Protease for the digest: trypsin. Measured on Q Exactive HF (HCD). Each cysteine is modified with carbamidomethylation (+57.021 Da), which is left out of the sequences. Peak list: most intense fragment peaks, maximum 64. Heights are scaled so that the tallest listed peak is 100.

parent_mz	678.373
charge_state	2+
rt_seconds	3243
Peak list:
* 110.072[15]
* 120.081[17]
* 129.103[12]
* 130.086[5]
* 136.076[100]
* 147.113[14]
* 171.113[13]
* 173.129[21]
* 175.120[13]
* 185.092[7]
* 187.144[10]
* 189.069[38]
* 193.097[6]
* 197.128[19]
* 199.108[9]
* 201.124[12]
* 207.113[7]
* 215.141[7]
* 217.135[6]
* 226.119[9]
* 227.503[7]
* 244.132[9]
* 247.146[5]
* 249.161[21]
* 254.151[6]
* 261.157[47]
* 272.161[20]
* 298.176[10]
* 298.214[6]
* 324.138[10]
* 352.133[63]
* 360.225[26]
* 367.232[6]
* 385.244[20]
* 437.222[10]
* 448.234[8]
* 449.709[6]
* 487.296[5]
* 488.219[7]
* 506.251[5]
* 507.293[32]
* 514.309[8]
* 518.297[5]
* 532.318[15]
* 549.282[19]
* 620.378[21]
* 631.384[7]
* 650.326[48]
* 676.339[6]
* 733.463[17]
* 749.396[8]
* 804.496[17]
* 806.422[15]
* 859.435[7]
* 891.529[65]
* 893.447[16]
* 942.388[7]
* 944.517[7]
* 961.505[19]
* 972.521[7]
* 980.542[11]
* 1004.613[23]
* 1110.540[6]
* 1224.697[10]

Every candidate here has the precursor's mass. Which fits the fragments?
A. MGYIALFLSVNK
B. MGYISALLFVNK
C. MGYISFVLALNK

It's B: MGYISALLFVNK. Matched b and y ions stand at 8 for A, 13 for B and 8 for C.

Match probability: 0.99
Peaks accounted for:
120.081  imm F
129.103  y1-H2O
130.086  y1-NH3
136.076  imm Y
147.113  y1
173.129  IS-CO internal
189.069  b2
201.124  IS internal
244.132  y2-NH3
247.146  FV internal
254.151  ISA-H2O internal
261.157  y2
272.161  ISA internal
298.214  ALL internal
324.138  a3
352.133  b3
360.225  y3
367.232  y6²⁺
385.244  ISAL internal
507.293  y4
620.378  y5
733.463  y6
804.496  y7
891.529  y8
1004.613  y9
1224.697  y11